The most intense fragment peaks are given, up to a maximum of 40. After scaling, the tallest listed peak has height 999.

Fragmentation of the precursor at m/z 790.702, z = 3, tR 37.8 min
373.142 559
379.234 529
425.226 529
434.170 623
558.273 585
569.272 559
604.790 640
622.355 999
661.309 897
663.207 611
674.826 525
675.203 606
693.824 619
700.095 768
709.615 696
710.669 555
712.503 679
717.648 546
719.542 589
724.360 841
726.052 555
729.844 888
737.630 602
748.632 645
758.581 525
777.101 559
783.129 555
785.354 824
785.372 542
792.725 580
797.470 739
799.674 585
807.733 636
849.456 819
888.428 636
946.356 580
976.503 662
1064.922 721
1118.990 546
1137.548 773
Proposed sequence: no reliable match

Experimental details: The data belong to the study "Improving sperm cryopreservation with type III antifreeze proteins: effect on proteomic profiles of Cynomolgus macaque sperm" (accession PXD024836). Recorded for this sample: organism: Macaca fascicularis; material: sperm. The proteins underwent trypsin digestion. The instrument used was timsTOF Pro.